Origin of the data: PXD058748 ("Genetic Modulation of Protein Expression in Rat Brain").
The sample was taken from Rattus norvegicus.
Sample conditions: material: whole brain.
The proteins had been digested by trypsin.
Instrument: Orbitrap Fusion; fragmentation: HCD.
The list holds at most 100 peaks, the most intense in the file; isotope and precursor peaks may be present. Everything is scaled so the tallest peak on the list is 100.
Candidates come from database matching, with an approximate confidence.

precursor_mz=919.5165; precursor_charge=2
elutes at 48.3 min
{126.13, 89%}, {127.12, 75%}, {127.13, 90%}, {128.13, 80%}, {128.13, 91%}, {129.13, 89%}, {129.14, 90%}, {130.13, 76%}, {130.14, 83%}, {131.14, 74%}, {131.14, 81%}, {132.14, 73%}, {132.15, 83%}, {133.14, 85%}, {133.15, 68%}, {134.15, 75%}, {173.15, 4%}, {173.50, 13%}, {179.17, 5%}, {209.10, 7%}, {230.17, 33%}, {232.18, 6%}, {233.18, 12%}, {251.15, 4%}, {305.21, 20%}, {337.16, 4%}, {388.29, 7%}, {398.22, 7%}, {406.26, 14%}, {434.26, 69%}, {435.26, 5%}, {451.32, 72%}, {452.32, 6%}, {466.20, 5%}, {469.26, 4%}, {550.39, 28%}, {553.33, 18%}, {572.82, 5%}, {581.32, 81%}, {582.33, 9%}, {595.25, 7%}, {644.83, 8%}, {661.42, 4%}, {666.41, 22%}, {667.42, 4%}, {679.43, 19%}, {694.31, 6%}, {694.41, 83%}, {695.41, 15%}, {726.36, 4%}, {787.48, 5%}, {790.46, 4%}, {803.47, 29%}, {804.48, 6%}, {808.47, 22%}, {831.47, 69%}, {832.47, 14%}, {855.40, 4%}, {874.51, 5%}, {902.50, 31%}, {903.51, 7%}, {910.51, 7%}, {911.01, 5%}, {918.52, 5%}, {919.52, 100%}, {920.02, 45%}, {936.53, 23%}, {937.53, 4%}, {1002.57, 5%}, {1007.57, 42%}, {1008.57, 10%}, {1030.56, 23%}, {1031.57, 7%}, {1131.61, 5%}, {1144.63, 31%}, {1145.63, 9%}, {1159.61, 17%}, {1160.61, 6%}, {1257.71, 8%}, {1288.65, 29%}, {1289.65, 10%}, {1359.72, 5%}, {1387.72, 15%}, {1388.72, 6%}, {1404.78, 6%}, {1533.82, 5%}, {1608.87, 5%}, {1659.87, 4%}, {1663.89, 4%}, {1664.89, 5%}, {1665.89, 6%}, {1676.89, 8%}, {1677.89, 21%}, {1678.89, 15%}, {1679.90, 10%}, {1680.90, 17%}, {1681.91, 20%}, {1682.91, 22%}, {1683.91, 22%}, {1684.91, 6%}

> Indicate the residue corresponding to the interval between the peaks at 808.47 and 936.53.
Delta = 128.06; match: glutamine (Q) (residue mass 128.06).

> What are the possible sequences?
{"(tmtpro)-EFLHAQEEVK(tmtpro)": "99%"}

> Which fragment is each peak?
126.13 → reporter
127.12 → reporter
127.13 → reporter
128.13 → reporter
128.13 → reporter
129.13 → reporter
129.14 → reporter
130.13 → reporter
130.14 → reporter
131.14 → reporter
131.14 → reporter
132.14 → reporter
132.15 → reporter
133.14 → reporter
133.15 → reporter
134.15 → reporter
209.10 → internal HA
251.15 → internal LH
305.21 → cleaved tag
337.16 → internal HAQ
398.22 → internal FLH
406.26 → a1
434.26 → b1
435.26 → b1 isotope
451.32 → y1
452.32 → y1 isotope
466.20 → internal HAQE
469.26 → internal FLHA
550.39 → y2
553.33 → a2
572.82 → y7(2+)
581.32 → b2
582.33 → b2 isotope
644.83 → b8(2+)
661.42 → y3-18
666.41 → a3
667.42 → a3 isotope
679.43 → y3
694.41 → b3
695.41 → b3 isotope
790.46 → y4-18
803.47 → a4
804.48 → a4 isotope
808.47 → y4
831.47 → b4
832.47 → b4 isotope
874.51 → a5
902.50 → b5
903.51 → b5 isotope
910.51 → precursor-18(2+)
911.01 → precursor-18(2+) isotope
919.52 → precursor(2+)
920.02 → precursor(2+) isotope
936.53 → y5
937.53 → y5 isotope
1002.57 → a6
1007.57 → y6
1008.57 → y6 isotope
1030.56 → b6
1031.57 → b6 isotope
1131.61 → a7
1144.63 → y7
1145.63 → y7 isotope
1159.61 → b7
1160.61 → b7 isotope
1257.71 → y8
1288.65 → b8
1289.65 → b8 isotope
1359.72 → a9
1387.72 → b9
1388.72 → b9 isotope
1404.78 → y9

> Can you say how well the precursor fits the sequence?
-2.5 ppm, based on a calculated m/z of 919.5188.

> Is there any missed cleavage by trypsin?
Missed cleavages: none.